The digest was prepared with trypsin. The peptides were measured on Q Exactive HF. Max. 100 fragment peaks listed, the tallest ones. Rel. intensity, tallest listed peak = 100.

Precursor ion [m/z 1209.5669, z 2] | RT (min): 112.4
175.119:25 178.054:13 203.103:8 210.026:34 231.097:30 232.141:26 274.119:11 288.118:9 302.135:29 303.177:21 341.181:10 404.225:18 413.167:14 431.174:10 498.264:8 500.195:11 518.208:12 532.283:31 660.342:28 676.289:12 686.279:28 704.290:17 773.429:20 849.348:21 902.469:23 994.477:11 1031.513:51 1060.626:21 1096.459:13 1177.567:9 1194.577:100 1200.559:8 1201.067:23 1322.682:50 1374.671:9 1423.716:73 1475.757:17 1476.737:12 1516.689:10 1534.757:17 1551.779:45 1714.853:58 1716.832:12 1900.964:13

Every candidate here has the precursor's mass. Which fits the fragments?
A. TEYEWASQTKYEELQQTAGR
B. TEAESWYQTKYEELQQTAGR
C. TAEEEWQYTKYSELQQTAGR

TEAESWYQTKYEELQQTAGR (B). For the b and y ions, the match counts are 16 for A, 21 for B and 12 for C.

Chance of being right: 99%
Peak assignments: 175.119 y(1), 203.103 a(2), 231.097 b(2), 232.141 y(2), 274.119 int SW, 288.118 int AES, 302.135 b(3), 303.177 y(3), 404.225 y(4), 413.167 b(4)-18, 431.174 b(4), 500.195 b(5)-18, 518.208 b(5), 532.283 y(5), 660.342 y(6), 686.279 b(6)-18, 704.290 b(6), 773.429 y(7), 849.348 b(7)-18, 902.469 y(8), 994.477 y(16)^2+, 1031.513 y(9), 1096.459 b(9), 1194.577 y(10), 1200.559 precursor-18^2+, 1201.067 precursor-18^2+ isotope, 1322.682 y(11), 1423.716 y(12), 1534.757 y(13)-17, 1551.779 y(13), 1714.853 y(14)